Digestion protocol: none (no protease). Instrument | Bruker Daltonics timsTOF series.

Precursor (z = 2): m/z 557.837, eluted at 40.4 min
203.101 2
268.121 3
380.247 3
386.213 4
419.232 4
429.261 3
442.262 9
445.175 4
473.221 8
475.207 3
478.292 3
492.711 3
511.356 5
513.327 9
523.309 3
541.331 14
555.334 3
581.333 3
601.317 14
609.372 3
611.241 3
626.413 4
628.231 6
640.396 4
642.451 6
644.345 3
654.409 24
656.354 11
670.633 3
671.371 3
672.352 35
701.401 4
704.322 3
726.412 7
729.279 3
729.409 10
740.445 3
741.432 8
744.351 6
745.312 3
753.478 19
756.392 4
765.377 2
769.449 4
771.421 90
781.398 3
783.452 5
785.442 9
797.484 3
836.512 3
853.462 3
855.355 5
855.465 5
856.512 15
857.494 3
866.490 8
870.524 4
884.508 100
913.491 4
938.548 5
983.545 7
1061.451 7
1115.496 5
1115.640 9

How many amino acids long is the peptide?
The peptide is 10 residues long.

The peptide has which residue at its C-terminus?
Leucine or isoleucine, i.e. L/I.

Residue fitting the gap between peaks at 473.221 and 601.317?
For a gap of 128.096, the match is lysine (K), with residue mass 128.095.

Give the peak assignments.
b8 (884.508); b7 (771.421); b6 (672.352); y7-H2O (753.478); a8 (856.512); b5 (601.317); internal-LEKA (442.262); b8-H2O (866.490); b4 (473.221); y6 (642.451); b7++ (386.213); a2 (203.101)

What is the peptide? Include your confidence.
TELEKAVIVL
Conf.: 0.99

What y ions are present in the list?
y6.

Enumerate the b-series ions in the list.
b4, b5, b6, b7 and b8.

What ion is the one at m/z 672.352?
m/z 672.352 corresponds to b6, i.e. the first 6 residues (TELEKA), charge 1+.

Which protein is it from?
Protein S100-A16 (S100A16, Q96FQ6), residues 6 to 15.